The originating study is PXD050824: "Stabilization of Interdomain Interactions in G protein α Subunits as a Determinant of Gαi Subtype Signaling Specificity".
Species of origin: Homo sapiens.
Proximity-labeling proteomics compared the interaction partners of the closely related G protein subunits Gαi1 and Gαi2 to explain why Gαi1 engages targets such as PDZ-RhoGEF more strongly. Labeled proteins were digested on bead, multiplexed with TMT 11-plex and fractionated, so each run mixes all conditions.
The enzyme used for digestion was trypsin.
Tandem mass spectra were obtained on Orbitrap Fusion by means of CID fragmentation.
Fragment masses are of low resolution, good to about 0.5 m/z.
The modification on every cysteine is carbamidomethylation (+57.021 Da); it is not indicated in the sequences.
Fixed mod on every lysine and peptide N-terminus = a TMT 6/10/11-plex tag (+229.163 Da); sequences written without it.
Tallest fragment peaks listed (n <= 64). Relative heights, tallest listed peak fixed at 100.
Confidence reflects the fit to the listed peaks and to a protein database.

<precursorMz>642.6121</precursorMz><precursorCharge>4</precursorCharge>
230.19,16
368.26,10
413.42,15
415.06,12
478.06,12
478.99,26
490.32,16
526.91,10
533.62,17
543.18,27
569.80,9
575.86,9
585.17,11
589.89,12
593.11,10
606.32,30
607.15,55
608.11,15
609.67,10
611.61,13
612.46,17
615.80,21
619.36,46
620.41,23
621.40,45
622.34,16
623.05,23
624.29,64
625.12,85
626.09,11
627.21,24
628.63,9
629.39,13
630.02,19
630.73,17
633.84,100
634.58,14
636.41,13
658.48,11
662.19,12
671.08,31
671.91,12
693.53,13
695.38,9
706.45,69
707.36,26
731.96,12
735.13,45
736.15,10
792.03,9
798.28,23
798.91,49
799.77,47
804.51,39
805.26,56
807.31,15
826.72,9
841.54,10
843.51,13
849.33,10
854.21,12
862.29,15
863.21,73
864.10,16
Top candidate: LKQQQQQQQQHSENK [high, 99%]
Chemical formula: C100[13C]12H186N31[15N]3O34 | Monoisotopic mass: 2566.4184 Da | Precursor error: +0.3 ppm | Backbone bonds with an ion: 10 of 14 | Protein's organism: Homo sapiens | Neutral mass: 2566.419 Da | Order not shown by the fragments: L1-Q3, N14-K15
Marked peaks:
230.19,16 ?
368.26,10 ?
413.42,15 ?
415.06,12 b3²⁺
478.06,12 ?
478.99,26 b4²⁺
490.32,16 y2
526.91,10 ?
533.62,17 ?
543.18,27 ?
569.80,9 ?
575.86,9 ?
585.17,11 ?
589.89,12 ?
593.11,10 ?
606.32,30 ?
607.15,55 b6²⁺
608.11,15 ?
609.67,10 ?
611.61,13 ?
612.46,17 ?
615.80,21 ?
619.36,46 y3
620.41,23 y3 iso1
621.40,45 b11³⁺
622.34,16 ?
623.05,23 ?
624.29,64 ?
625.12,85 ?
626.09,11 ?
627.21,24 ?
628.63,9 ?
629.39,13 ?
630.02,19 ?
630.73,17 ?
633.84,100 ?
634.58,14 ?
636.41,13 ?
658.48,11 ?
662.19,12 ?
671.08,31 b7²⁺
671.91,12 ?
693.53,13 ?
695.38,9 ?
706.45,69 y4
707.36,26 y4 iso1
731.96,12 ?
735.13,45 b8²⁺
736.15,10 ?
792.03,9 ?
798.28,23 ?
798.91,49 b9²⁺
799.77,47 ?
804.51,39 ?
805.26,56 ?
807.31,15 ?
826.72,9 ?
841.54,10 ?
843.51,13 y5
849.33,10 ?
854.21,12 ?
862.29,15 ?
863.21,73 b10²⁺
864.10,16 ?